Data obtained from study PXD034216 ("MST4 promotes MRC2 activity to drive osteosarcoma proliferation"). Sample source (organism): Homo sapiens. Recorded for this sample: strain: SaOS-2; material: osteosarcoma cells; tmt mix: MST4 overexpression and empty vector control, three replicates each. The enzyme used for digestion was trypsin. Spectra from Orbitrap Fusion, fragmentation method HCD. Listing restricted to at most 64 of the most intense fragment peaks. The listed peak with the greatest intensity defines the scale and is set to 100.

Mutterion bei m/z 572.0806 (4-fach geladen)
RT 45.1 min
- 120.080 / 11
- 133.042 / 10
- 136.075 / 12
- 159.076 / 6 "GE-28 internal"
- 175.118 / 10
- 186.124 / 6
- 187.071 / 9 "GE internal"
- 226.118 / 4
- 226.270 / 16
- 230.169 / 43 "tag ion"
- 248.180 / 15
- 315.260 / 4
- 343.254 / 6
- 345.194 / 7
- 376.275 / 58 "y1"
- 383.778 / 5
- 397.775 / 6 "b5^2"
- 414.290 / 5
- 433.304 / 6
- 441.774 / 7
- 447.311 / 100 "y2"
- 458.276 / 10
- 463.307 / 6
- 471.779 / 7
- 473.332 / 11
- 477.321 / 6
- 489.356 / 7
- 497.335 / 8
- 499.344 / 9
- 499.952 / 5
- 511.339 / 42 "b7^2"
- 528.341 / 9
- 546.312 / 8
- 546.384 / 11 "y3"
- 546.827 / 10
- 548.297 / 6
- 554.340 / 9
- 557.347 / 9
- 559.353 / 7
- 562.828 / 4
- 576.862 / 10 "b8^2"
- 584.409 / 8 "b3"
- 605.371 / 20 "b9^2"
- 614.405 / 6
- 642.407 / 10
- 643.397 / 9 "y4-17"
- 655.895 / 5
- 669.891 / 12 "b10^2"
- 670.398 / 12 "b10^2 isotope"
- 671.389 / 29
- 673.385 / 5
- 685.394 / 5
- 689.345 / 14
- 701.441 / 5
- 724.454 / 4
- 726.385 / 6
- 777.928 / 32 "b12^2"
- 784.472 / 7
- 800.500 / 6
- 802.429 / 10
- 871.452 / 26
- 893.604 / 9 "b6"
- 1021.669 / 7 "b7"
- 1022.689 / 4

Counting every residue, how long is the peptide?
Residues: 17.

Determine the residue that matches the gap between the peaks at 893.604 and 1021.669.
That is a gap of 128.065, so it matches glutamine (Q) (residue mass 128.059).

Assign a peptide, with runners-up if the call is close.
[+229.1629]-RVVPLVQMGETDANVAK[+229.1629]
Match confidence: 0.99

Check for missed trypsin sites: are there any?
1 found, after R1.

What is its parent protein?
Corrinoid adenosyltransferase MMAB (MMAB, Q96EY8), residues 195 to 211.